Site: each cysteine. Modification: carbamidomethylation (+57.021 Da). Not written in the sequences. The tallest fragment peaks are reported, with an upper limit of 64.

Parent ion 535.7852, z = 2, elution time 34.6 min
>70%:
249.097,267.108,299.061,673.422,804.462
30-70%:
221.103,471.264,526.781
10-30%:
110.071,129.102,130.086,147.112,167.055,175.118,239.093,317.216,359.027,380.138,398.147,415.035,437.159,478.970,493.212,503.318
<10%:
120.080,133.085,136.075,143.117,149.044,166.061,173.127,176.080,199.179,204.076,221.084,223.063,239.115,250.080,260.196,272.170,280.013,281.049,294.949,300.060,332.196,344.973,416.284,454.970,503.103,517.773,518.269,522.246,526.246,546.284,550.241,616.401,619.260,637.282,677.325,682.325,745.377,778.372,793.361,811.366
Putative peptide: EHMGLSVGIK, confident
Mods: none; Theoretical neutral mass: 1069.5590 Da; Error: -3.0 ppm; Explained intensity: 61%; Observed mass: 1069.556 Da
Peak annotations: {"804.462": "y8", "249.097": "b2-H2O", "673.422": "y7", "267.108": "b2", "526.781": "precursor-H2O++", "471.264": "y9++", "147.112": "y1", "129.102": "y1-H2O", "317.216": "y3", "398.147": "b3", "503.318": "y5", "130.086": "y1-NH3", "110.071": "immonium H", "380.138": "b3-H2O", "437.159": "b4-H2O", "550.241": "b5-H2O", "811.366": "b8", "416.284": "y4", "616.401": "y6", "793.361": "b8-H2O", "260.196": "y2", "239.115": "a2"}

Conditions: Biological source: Homo sapiens. The proteins were cleaved with trypsin. Frag. method: HCD.